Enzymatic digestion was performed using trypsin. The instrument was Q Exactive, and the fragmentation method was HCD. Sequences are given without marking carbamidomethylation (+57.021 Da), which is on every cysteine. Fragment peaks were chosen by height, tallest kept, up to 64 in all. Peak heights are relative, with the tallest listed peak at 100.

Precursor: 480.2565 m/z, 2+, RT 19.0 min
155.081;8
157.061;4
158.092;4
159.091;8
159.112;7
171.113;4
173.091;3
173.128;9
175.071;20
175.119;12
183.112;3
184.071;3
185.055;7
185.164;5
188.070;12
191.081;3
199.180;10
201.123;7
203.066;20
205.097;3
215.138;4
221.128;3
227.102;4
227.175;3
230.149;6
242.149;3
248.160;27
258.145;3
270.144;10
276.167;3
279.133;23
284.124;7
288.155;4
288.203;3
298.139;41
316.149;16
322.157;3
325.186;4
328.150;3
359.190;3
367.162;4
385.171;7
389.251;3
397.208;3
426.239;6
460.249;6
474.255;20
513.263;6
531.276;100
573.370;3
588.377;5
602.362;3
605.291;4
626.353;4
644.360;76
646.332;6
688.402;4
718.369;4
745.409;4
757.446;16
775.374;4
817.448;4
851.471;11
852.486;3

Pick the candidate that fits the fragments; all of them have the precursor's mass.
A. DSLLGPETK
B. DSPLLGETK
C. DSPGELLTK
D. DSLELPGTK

A: DSLLGPETK. Series b and y, matched ions: 7 for A, 3 for B, 3 for C and 5 for D.

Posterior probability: 99%
Fragment annotation:
int(GP)	155.081
int(LG)	171.113
int(SL-28)	173.128
a(2)	175.071
int(SL-18)	183.112
b(2)-18	185.055
int(LL-28)	199.180
int(SL)	201.123
b(2)	203.066
int(PE)	227.102
int(LL)	227.175
y(2)-18	230.149
y(2)	248.160
int(GPE)	284.124
a(3)	288.155
b(3)-18	298.139
b(3)	316.149
int(PET)	328.150
y(3)-18	359.190
int(GPET)	385.171
int(LGPE)	397.208
y(4)	474.255
y(5)-18	513.263
y(5)	531.276
y(6)-18	626.353
y(6)	644.360
y(7)	757.446